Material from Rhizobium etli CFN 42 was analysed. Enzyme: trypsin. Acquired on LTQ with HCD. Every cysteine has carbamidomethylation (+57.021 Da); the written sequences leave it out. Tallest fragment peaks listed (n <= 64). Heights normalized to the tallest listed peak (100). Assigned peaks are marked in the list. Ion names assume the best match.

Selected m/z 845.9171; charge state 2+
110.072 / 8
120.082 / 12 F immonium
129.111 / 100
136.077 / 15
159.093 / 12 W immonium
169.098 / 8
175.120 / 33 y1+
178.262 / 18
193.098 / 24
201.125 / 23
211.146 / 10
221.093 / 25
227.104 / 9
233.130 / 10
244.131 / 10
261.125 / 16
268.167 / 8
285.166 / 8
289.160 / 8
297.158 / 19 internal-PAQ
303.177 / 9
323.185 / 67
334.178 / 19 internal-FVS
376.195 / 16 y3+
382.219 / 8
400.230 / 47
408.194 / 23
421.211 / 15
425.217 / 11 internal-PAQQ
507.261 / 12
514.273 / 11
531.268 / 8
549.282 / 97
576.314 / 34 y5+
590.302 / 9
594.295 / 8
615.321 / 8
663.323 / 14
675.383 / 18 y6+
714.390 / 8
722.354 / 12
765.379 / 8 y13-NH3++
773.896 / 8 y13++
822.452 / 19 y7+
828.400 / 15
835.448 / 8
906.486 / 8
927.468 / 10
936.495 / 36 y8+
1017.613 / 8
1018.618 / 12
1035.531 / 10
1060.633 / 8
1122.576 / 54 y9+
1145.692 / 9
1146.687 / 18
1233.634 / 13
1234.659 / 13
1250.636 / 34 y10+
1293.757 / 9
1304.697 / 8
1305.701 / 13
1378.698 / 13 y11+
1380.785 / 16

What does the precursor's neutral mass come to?
The value is 1689.820 Da, the product of (m/z − 1.00728) and 2.

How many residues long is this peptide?
Length: 15 residues.

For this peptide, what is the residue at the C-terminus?
It is arginine (R).

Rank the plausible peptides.
GSPAQQWNFVSLSNR
Estimated probability: 90%
Also possible: none

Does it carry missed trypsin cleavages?
Zero.

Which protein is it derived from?
Hypothetical conserved protein (RHE_PA00136, Q2K2M2), residues 126 to 140.